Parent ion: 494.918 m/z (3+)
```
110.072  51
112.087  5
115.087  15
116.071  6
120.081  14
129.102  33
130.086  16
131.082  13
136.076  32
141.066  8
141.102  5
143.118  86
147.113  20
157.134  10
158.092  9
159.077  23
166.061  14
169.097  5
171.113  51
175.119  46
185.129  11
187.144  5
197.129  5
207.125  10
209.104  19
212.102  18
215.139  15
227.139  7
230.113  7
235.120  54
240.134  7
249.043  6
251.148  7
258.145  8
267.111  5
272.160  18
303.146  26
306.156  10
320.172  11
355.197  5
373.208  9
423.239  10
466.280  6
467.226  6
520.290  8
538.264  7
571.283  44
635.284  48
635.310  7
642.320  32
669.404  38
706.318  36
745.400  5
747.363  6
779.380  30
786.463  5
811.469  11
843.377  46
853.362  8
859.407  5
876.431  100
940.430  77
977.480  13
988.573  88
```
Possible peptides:
1. VASALTPHAPSM[Oxidation]ER: high
Modified residues: oxidation on M12 | Elemental formula: C62H103N19O21S | Calculated monoisotopic mass: 1481.7297 Da | Cleavages seen: 7 of 13 | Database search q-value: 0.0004 | Precursor neutral mass: 1481.732 Da | Order not fixed by the main ion series: V1-A2, A4-T6, P10-E13
Interpreted peaks:
y8-CH4SO 876.431
a2 143.118
y8 940.430
b2 171.113
imm. H 110.072
y5 635.284
y7 843.377
y1 175.119
y5-CH4SO 571.283
y6 706.318
y6-CH4SO 642.320
y7-CH4SO 779.380
internal ASA-H2O 212.102
internal SAL 272.160
y9-CH4SO 977.480
internal PHA 306.156
internal SALT 373.208
y1-NH3 158.092
b3 258.145
internal ASA 230.113
b3-H2O 240.134
imm. R-NH3 112.087

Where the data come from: The study covers Spodoptera frugiperda and Trichoplusia ni. Protein cleavage by trypsin. Note that fragments of known charge are reported as if singly charged.